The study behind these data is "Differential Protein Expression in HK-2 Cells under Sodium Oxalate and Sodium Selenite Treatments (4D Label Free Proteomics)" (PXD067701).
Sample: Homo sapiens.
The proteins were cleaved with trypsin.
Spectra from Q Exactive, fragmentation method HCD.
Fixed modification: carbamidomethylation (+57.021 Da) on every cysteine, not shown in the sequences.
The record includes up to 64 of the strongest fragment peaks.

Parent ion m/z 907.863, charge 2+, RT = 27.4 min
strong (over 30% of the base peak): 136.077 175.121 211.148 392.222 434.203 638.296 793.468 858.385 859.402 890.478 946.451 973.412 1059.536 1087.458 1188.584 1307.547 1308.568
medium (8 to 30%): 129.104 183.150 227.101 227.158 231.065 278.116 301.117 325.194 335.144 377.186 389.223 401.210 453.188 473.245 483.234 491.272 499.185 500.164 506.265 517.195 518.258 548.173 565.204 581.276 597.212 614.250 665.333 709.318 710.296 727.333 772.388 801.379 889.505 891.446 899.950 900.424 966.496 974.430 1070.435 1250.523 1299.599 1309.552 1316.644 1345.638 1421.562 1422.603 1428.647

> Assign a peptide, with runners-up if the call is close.
DDYNGYNDGYGFGSDR
Confidence: 99%

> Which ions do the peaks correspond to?
imm Y at 136.08, y10 at 1087.46, y6 at 638.30, y1 at 175.12, y8 at 858.39, y12 at 1307.55, y4 at 434.20, y9 at 973.41, y11 at 1250.52, internal-GYG at 278.12, y5 at 581.28, b2 at 231.07, y10-NH3 at 1070.44, y3 at 377.19, b5-NH3 at 548.17

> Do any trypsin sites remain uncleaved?
No.

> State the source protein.
Heterogeneous nuclear ribonucleoprotein H (HNRNPH1, P31943), residues 244 to 259.

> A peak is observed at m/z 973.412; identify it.
Identity of m/z 973.412: y9 - the last 9 residues (DGYGFGSDR), charge 1+.

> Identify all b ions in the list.
b2.